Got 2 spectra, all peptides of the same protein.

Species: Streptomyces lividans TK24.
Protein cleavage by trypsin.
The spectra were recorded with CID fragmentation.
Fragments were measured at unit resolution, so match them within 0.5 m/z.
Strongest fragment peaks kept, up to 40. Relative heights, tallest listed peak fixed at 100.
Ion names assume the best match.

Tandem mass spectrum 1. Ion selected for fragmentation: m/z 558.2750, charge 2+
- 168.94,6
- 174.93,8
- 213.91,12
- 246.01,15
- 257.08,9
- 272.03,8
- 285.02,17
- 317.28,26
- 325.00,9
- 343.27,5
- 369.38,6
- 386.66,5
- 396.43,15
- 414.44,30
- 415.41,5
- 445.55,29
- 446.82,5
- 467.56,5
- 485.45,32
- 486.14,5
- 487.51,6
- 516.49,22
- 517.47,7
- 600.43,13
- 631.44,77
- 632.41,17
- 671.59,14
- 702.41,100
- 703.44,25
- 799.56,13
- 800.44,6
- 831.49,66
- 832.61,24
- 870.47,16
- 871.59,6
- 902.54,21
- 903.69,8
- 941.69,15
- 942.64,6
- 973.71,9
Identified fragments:
246.01: y2
317.28: y3
445.55: y4
516.49: y5
631.44: y6
702.41: y7
831.49: y8
902.54: y9
973.71: y10
487.51: y10++
414.44: b5
485.45: b6
600.43: b7
671.59: b8
799.56: b9
870.47: b10
941.69: b11
396.43: b5-H2O
467.56: b6-H2O
415.41: b5 M+1
517.47: y5 M+1
632.41: y6 M+1
703.44: y7 M+1
800.44: b9 M+1
832.61: y8 M+1
871.59: b10 M+1
903.69: y9 M+1
942.64: b11 M+1
Proposed peptide: AAAAEADAQAAR
Confidence: 99%

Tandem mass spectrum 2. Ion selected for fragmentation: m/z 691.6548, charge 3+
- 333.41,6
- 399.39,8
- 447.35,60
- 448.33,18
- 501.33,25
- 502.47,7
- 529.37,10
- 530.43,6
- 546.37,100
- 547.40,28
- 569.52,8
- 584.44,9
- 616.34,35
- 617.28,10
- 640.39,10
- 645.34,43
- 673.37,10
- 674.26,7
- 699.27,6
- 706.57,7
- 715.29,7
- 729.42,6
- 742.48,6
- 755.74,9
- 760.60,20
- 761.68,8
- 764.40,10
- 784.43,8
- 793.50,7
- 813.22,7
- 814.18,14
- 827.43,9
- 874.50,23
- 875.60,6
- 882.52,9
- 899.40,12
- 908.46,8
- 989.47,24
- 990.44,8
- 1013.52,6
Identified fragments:
447.35: y4
546.37: y5
874.50: y8
989.47: y9
729.42: y14++
908.46: y18++
501.33: b5
616.34: b6
784.43: b8
899.40: b9
1013.52: b10
764.40: b15++
814.18: b16++
529.37: y5-NH3
742.48: y7-H2O
827.43: y16-H2O++
882.52: b9-NH3
645.34: y6 or y12++
448.33: y4 M+1
502.47: b5 M+1
547.40: y5 M+1
617.28: b6 M+1
875.60: y8 M+1
990.44: y9 M+1
Proposed peptide: KESGVDPADNADNDVVNSAR
Confidence: 99%

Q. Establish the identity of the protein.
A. Secreted protein (SLIV_07145, A0ABM5QX61).

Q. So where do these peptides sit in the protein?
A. AAAAEADAQAAR (445-456), KESGVDPADNADNDVVNSAR (974-993).

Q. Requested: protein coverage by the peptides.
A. Covered residues: 32/1156 (3%).